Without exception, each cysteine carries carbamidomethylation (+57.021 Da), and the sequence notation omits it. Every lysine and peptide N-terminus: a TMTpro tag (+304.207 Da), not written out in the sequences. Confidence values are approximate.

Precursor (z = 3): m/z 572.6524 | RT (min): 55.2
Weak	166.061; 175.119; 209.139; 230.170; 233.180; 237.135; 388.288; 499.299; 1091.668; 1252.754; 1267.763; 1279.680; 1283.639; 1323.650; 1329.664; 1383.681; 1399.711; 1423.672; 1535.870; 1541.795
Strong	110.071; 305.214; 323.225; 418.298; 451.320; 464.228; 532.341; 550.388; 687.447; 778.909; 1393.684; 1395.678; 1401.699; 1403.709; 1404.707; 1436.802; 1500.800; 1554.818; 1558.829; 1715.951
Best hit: no reliable match
Observed mass: 1714.935 Da

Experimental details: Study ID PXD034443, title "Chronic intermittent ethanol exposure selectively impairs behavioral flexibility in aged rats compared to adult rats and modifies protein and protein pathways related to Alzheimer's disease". The sample derives from Rattus norvegicus. Sample conditions: material: hippocampus; time: aged (70 weeks old at start); tmt mix: ethanol gavage and water gavage rats; fraction: 18. Digestion of the proteins employed trypsin. Source instrument: Q Exactive HF.